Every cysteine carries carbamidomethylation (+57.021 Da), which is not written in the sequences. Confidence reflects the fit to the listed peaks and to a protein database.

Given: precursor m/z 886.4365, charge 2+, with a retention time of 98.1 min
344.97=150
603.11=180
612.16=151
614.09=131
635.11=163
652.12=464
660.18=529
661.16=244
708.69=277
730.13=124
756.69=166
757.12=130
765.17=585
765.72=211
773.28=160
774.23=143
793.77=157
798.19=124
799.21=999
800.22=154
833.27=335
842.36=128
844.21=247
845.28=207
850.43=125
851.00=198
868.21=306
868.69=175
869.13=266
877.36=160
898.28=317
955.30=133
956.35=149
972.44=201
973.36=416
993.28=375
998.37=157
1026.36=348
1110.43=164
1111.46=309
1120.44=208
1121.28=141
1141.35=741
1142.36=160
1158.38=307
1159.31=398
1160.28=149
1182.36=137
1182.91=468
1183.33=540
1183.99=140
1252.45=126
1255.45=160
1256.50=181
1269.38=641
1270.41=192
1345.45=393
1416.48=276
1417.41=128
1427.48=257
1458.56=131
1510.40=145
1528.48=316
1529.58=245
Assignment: LELFQDQVFCFTPK
Estimated probability: 0.99
Modified residues: only the fixed ones
Molecular formula: C83H122N18O23S
Theoretical neutral mass: 1770.8651 Da
Intensity explained: 49%
Backbone bonds with an ion: 10 of 13
Order not shown by the fragments: L1-E2, C10-F11, P13-K14
Peaks accounted for: y3 (344.97); a5 (603.11); b5-NH3 (614.09); y5-NH3 or y10^2+ (635.11); y5 (652.12); y11^2+ (708.69); y12^2+ (765.17); y6 (799.21); y6 isotope (800.22); precursor-H2O^2+ (877.36); y7 (898.28); b8-H2O (955.30); b8-NH3 (956.35); b8 (973.36); y8 (1026.36); b9 (1120.44); b9 isotope (1121.28); y9 (1141.35); y9 isotope (1142.36); y10-NH3 or a10 (1252.45); y10 (1269.38); y10 isotope (1270.41); y11 (1416.48); y11 isotope (1417.41); b11 (1427.48); b12 (1528.48); y12 (1529.58)

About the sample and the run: Taxon: Rhizobium cf. leguminosarum. The sample: material: whole cell lysate; treatment: sulfoquinovose. enzyme=trypsin. Which instrument and fragmentation? LTQ Orbitrap Elite and CID. MS2 resolution: low (0.5 m/z tolerance).